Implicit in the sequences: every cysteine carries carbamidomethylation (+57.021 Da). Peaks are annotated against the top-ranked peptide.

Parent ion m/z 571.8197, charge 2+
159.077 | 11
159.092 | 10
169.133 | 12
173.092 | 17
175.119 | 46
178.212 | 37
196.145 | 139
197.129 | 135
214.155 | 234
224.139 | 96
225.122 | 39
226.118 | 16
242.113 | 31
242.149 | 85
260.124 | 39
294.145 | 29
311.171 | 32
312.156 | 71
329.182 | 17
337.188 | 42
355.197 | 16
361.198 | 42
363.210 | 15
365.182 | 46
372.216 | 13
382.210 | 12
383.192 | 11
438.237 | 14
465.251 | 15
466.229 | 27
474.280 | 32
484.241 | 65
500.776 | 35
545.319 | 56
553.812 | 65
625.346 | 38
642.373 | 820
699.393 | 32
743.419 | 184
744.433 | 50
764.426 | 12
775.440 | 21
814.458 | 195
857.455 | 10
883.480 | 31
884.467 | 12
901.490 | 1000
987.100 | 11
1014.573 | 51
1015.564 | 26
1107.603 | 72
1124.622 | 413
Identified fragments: 175.119 = y1; 361.198 = y2; 474.280 = y3; 545.319 = y4; 642.373 = y5; 743.419 = y6; 372.216 = y6++; 814.458 = y7; 901.490 = y8; 1014.573 = y9; 242.149 = b2; 329.182 = b3; 625.346 = y5-NH3; 363.210 = y6-H2O++; 883.480 = y8-H2O; 884.467 = y8-NH3; 224.139 = b2-H2O; 225.122 = b2-NH3; 311.171 = b3-H2O; 312.156 = b3-NH3; 382.210 = b4-H2O; 383.192 = b4-NH3; 484.241 = b5-NH3; 764.426 = b8-H2O; 214.155 = a2; 159.077 = int SA; 173.092 = int AT; 242.113 = int SAT-H2O; 260.124 = int SAT; 159.092 = imm. W
Top candidate: QLSATPALWR
Probability correct: 99%
PTMs: none
Elemental formula: C52H83N15O14
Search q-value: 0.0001

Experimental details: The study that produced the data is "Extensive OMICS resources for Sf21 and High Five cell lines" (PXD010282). Species in the dataset: Spodoptera frugiperda and Trichoplusia ni. Sample details: strain: High Five; material: cells; extract: tryptic peptides, high pH reversed-phase prefractionated; method: MaxQuant Andromeda peak list, HCD FTMS. Protein cleavage by trypsin. The software merged each recognised isotope cluster into one peak at charge 1.